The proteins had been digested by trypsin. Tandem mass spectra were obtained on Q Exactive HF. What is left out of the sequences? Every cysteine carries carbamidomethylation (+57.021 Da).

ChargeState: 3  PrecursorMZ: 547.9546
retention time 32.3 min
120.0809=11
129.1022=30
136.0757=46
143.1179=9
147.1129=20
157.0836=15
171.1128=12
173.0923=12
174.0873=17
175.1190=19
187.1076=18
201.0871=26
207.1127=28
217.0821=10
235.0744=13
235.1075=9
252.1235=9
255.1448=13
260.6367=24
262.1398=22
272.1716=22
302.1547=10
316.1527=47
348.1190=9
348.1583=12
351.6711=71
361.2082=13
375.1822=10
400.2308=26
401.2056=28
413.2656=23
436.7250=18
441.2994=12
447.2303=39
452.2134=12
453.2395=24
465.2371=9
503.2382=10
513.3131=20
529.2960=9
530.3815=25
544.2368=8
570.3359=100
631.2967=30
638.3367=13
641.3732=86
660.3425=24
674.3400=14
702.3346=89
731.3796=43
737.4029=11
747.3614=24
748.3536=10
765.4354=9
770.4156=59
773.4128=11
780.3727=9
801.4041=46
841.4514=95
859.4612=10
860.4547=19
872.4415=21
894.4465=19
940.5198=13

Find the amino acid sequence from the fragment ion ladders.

Precursor m/z 547.9546, charge 3+, neutral mass 1640.842 Da.

y ions in order from the C-terminus, measured from water plus a proton (19.018):
y1 175.1190: +156.1012 = R
y2 272.1716: +97.0526 = P
y3 400.2308: +128.0592 = Q
y4 513.3131: +113.0823 = L/I
y5 570.3359: +57.0228 = G
y6 641.3732: +71.0373 = A
y7 770.4156: +129.0424 = E
y8 841.4514: +71.0358 = A
y9 940.5198: +99.0684 = V
Whole peptide (MH+) minus the last y ion: 701.33 = a stretch that the mass alone does not identify

From a start of one proton (1.007), the b ions read from the N-terminal end:
b 375.1822: +374.1749 = a stretch that the mass alone does not identify
b 503.2382: +128.0560 = Q
b 631.2967: +128.0585 = Q
b 702.3346: +71.0379 = A
b 801.4041: +99.0695 = V
b 872.4415: +71.0374 = A

Together the steps give {374.1749}QQAVAEAGLQPR, with each open stretch written as its mass. Any L could be I.

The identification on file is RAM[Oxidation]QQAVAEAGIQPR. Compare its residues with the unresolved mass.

- RAM[Oxidation]: calculated 374.174, observed 374.1749
The whole peptide comes to 1640.842 Da, against 1640.842 measured.

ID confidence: confident, 99%
Interpreted peaks: 143.12 int. AV-CO, 171.11 int. AV, 173.09 int. AE-CO, 175.12 y1, 201.09 int. AE, 252.12 b4^2, 255.14 y2-NH3, 272.17 y2, 316.15 b5^2, 351.67 b6^2, 375.18 b3, 400.23 y3, 401.21 b7^2, 436.73 b8^2, 503.24 b4, 513.31 y4, 570.34 y5, 631.30 b5, 638.34 b6-CH4SO, 641.37 y6, 674.34 a6, 702.33 b6, 737.40 b7-CH4SO, 770.42 y7, 773.41 a7, 801.40 b7, 841.45 y8, 872.44 b8, 940.52 y9